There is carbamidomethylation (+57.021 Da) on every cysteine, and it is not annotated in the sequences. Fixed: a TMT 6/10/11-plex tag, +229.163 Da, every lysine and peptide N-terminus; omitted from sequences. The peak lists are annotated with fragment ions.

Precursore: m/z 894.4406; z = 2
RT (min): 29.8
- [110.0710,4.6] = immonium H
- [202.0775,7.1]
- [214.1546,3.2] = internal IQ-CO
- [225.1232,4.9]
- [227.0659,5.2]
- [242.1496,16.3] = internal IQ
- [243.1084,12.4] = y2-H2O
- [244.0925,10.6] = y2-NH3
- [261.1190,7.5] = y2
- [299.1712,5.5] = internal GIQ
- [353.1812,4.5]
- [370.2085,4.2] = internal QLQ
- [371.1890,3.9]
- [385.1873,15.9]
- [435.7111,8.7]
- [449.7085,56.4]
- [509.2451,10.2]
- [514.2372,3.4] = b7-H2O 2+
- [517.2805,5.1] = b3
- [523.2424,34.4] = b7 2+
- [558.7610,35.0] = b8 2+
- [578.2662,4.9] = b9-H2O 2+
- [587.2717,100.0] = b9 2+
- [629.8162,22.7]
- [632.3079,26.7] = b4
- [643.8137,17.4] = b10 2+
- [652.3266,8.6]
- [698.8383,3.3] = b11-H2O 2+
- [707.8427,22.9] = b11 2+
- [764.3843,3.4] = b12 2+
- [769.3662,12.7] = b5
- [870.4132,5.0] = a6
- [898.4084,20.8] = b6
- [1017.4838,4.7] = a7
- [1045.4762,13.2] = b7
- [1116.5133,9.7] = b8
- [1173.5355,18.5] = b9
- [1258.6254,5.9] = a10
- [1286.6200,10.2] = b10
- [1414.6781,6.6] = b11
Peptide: TGEDHEFAGIQLQN, secure
PTMs: only the fixed ones | Elemental formula: C74[13C]4H119N20[15N]O27 | Calculated monoisotopic mass: 1786.8689 Da | Precursor error: -1.2 ppm | Share of listed intensity explained: 74% | Bond coverage: 10 of 13 | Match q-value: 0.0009 | Measured neutral mass: 1786.867 Da | Peptide ends: one end was not made by the enzyme | Order taken from the database: T1-E3, Q13-N14

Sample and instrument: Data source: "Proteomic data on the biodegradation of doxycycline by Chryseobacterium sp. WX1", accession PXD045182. The sample originates from Chryseobacterium sp. P567. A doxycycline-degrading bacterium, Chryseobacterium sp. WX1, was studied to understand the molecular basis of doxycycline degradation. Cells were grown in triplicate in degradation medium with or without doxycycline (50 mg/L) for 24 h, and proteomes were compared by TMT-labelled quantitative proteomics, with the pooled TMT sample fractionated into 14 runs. Conditions of this sample: strain: WX1; material: cells; time: 24 h; medium: doxycycline degradation medium. The proteins had been digested by trypsin. Mass spectrometer Orbitrap Exploris 480, fragmentation HCD.